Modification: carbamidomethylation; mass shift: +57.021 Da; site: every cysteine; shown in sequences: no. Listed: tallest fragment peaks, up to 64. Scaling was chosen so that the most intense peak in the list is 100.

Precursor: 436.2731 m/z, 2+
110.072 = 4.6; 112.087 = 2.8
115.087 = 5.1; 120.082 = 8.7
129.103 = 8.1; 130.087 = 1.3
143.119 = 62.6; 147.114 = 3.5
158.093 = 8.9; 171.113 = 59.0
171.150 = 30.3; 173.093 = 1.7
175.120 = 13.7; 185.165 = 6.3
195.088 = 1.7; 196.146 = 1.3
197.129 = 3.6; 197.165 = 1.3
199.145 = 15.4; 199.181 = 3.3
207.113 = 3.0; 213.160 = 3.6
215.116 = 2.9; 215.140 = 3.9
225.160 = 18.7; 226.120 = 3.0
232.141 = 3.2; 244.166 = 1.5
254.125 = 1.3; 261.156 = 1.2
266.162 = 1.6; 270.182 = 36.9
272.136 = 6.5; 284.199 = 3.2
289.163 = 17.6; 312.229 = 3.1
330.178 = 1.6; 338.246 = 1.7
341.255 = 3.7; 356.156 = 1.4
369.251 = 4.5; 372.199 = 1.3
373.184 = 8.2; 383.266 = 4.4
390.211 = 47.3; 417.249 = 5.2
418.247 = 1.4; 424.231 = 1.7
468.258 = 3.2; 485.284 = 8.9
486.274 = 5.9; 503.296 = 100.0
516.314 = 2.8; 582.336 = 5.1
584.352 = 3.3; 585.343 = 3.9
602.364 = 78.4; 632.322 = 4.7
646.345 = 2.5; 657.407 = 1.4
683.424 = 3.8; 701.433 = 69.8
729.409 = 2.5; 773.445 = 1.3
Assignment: AVVVLTGGR 0.99
Mods: none
Formula: C38H70N12O11
From protein: von Willebrand factor A domain-containing protein 2 (VWA2, Q5GFL6)
Protein's organism: Homo sapiens
Precursor neutral mass: 870.532 Da
Residues the ladder does not order: A1-V2
Marked peaks: 503.296 is y5, 602.364 is y6, 701.433 is y7, 143.119 is a2, 171.113 is b2, 390.211 is y4, 270.182 is b3, 171.150 is VV-CO internal, 289.163 is y3, 199.145 is VV internal, 175.120 is y1, 158.093 is y1-NH3, 485.284 is y5-H2O, 373.184 is y4-NH3, 272.136 is y3-NH3, 185.165 is VL-CO internal, 369.251 is b4, 585.343 is y6-NH3, 215.140 is LT internal, 683.424 is y7-H2O, 341.255 is a4, 213.160 is VL internal, 197.129 is LT-H2O internal, 584.352 is y6-H2O, 232.141 is y2, 312.229 is VVL internal, 215.116 is y2-NH3, 112.087 is imm R-NH3, 372.199 is y4-H2O

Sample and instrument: Material from Homo sapiens was analysed. For digestion, trypsin was used. The method of fragmentation was HCD.